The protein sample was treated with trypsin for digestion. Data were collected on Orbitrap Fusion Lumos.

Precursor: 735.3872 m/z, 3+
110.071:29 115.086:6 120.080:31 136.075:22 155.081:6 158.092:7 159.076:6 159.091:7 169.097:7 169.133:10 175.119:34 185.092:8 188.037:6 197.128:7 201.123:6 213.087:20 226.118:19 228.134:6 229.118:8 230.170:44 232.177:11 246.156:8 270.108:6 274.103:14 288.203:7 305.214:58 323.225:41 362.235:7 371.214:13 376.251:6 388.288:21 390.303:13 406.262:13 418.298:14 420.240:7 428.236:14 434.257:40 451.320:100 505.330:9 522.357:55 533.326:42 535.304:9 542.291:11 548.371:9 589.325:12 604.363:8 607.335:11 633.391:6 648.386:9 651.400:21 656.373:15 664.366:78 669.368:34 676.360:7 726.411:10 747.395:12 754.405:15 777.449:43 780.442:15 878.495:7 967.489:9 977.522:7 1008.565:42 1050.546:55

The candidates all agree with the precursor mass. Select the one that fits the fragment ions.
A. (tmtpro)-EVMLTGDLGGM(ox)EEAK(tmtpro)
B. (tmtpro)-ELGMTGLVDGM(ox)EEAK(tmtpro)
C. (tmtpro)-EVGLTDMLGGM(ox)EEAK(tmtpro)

Answer: A, (tmtpro)-EVMLTGDLGGM(ox)EEAK(tmtpro).

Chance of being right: 99%
What each peak is:
  228.134 int LGG
  274.103 int TGD
  305.214 tag ion
  406.262 a1
  434.257 b1
  451.320 y1
  505.330 a2
  522.357 y2
  533.326 b2
  633.391 y3-18
  651.400 y3
  664.366 b3
  777.449 b4
  780.442 y4
  878.495 b5
  977.522 y7-64
  1050.546 b7